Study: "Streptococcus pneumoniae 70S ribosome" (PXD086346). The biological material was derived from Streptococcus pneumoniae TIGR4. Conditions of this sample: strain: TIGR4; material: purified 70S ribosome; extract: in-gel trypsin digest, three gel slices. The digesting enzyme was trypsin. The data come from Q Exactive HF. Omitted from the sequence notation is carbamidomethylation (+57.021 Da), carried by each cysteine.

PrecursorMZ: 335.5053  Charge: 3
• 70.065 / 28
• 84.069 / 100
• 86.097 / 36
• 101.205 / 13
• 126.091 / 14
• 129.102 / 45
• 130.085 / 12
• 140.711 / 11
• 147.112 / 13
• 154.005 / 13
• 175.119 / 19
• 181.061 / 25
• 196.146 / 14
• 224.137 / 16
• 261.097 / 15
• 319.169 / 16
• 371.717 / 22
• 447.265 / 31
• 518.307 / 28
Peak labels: {"86.097": "imm(L/I)", "129.102": "y(1)-H2O", "130.085": "y(1)-NH3", "147.112": "y(1)", "224.137": "y(4)++", "371.717": "y(7)-H2O++", "447.265": "y(4)", "518.307": "y(5)"}
Best match: EDELAGSRK
ID confidence: 90%
Close rivals: nothing close
Elemental formula: C40H69N13O17 | Theoretical neutral mass: 1003.4934 Da | Matched intensity: 43% | Bonds covered: 3 of 8 | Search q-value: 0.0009 | Protein: ATP synthase subunit b (atpF, P0A2Z2) | Species: Streptococcus pneumoniae | Precursor neutral mass: 1003.494 Da